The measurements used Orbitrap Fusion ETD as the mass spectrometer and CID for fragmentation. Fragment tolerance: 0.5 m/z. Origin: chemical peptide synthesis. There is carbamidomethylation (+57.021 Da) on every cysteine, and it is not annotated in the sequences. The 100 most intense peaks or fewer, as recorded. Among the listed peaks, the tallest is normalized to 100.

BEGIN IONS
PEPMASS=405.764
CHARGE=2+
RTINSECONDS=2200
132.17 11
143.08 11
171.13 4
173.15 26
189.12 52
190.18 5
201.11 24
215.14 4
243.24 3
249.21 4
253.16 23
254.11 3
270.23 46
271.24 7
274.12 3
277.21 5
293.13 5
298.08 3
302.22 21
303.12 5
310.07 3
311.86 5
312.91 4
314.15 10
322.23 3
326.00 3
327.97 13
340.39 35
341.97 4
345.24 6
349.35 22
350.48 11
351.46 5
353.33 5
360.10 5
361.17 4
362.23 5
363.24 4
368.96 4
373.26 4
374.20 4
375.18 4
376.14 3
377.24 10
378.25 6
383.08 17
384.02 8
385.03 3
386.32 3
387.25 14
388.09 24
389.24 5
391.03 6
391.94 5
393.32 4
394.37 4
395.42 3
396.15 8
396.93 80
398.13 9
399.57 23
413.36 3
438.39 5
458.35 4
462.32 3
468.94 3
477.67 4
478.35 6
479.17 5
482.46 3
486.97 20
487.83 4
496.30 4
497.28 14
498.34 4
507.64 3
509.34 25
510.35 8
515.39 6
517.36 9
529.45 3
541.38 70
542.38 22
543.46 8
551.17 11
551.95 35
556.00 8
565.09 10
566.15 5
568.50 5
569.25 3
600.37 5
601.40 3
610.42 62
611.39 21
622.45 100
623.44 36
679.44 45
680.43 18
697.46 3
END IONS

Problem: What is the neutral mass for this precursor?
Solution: 809.513 Da, from (m/z − 1.00728) × 2.

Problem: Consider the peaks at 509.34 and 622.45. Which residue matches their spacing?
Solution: The gap amounts to 113.11; the matching residue is leucine or isoleucine (L/I) at residue mass 113.08.

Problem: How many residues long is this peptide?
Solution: It has 8 residues.

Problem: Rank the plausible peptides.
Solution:
#1 LRPAALGL (secure, 99%)

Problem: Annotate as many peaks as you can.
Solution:
- y1, 132.17
- y2, 189.12
- y3, 302.22
- y4, 373.26
- y6, 541.38
- y7, 697.46
- b2, 270.23
- b4, 438.39
- b5, 509.34
- b6, 622.45
- b7, 679.44
- b7++, 340.39
- y2-H2O, 171.13
- b2-NH3, 253.16
- b3-H2O or y7++, 349.35
- precursor-H2O++, 396.93
- b5 iso1, 510.35
- y6 iso1, 542.38
- b6 iso1, 623.44

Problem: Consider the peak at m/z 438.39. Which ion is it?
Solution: That's b4 at m/z 438.39, in other words the first 4 residues (LRPA), charge 1+.